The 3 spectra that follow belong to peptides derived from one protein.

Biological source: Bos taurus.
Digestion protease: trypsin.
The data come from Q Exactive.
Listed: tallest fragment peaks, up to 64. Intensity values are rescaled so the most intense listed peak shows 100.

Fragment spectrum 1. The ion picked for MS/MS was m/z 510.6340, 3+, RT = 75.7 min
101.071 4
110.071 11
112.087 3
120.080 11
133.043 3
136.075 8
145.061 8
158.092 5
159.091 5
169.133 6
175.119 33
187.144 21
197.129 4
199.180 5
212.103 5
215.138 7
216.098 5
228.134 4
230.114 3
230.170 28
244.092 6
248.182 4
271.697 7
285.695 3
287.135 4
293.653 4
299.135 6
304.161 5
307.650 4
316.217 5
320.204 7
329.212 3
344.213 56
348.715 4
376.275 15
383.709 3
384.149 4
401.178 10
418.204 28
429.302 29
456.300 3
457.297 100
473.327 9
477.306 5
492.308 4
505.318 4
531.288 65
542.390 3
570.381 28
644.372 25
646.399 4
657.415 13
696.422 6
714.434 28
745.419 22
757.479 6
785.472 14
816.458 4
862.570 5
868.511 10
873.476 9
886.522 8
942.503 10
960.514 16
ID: (tmt)-NLISGATLINER
Probability: 0.99
Explained peaks: y1 = 175.119; y2 = 304.161; y3 = 418.204; y4 = 531.288; y5 = 644.372; y6 = 745.419; y7 = 816.458; y8 = 873.476; y9 = 960.514; b1 = 344.213; b2 = 457.297; b3 = 570.381; b4 = 657.415; b5 = 714.434; b6 = 785.472; b7 = 886.522; y1-17 = 158.092; y2-17 = 287.135; y3-17 = 401.178; y9-18 = 942.503; b5-18 = 696.422; b7-18 = 868.511; a1 = 316.217; a2 = 429.302; a3 = 542.390; a6 = 757.479; internal-SG = 145.061; internal-TL-28 = 187.144; internal-TL-18 = 197.129; internal-GAT-18 = 212.103; internal-TL = 215.138; internal-SGA = 216.098; internal-IN = 228.134; internal-GAT = 230.114; internal-NE = 244.092; immonium R-17 = 112.087; tag ion = 230.170

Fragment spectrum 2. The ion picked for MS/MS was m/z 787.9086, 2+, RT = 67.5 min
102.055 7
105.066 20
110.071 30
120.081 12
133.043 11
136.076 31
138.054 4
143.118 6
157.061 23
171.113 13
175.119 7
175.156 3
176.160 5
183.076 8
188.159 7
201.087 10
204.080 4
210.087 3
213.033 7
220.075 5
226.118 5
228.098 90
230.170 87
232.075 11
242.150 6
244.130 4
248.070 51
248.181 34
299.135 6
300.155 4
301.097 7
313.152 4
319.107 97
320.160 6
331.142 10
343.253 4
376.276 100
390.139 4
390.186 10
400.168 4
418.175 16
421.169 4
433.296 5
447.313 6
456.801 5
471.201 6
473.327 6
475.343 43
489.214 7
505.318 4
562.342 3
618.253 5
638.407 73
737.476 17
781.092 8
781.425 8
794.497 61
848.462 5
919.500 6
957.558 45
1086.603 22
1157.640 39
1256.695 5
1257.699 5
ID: SC(cam)AVAEYGVYVK(tmt)
Probability: 0.99
Explained peaks: y1 = 376.276; y2 = 475.343; y3 = 638.407; y4 = 737.476; y5 = 794.497; y6 = 957.558; y7 = 1086.603; y8 = 1157.640; b2 = 248.070; b3 = 319.107; b4 = 418.175; b5 = 489.214; b6 = 618.253; b3-18 = 301.097; b4-18 = 400.168; b5-18 = 471.201; a2 = 220.075; internal-AV-28 = 143.118; internal-AV = 171.113; internal-AE-18 = 183.076; internal-AE = 201.087; internal-C(cam)A-28 = 204.080; internal-C(cam)A = 232.075; internal-AVA = 242.150; internal-VAE = 300.155; internal-YGV = 320.160; internal-C(cam)AV = 331.142; internal-AEYG = 421.169; immonium E = 102.055; immonium C(cam) = 133.043; immonium Y = 136.076; tag ion = 230.170

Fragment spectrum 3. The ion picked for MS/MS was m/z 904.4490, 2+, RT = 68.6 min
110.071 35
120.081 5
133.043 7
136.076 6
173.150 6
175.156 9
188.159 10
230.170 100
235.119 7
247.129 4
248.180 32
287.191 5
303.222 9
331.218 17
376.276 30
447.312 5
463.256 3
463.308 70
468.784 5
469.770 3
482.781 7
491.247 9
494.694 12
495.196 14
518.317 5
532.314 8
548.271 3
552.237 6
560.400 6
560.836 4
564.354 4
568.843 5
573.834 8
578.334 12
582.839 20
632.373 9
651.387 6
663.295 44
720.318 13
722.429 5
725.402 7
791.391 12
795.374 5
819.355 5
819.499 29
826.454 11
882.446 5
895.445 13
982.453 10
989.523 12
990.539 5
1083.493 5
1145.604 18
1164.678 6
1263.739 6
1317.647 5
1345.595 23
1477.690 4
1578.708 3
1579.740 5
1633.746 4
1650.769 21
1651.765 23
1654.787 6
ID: (tmt)-TC(cam)GDGVYTFN(deam)SK(tmt)
Probability: 0.99
Explained peaks: y1 = 376.276; y2 = 463.308; y3 = 578.334; y4 = 725.402; y5 = 826.454; y6 = 989.523; y8 = 1145.604; y10 = 1317.647; y11 = 1477.690; b1 = 331.218; b2 = 491.247; b3 = 548.271; b4 = 663.295; b5 = 720.318; b7 = 982.453; b8 = 1083.493; b10 = 1345.595; a1 = 303.222; a2 = 463.256; prec-18^2 = 895.445; immonium F = 120.081; immonium C(cam) = 133.043; immonium Y = 136.076; tag ion = 230.170

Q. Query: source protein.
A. Haptoglobin (HP, Q2TBU0).

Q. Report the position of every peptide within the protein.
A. TCGDGVYTFNSK (114-125), NLISGATLINER (179-190), SCAVAEYGVYVK (375-386).

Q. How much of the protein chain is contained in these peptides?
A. 36 out of 401 residues (9%).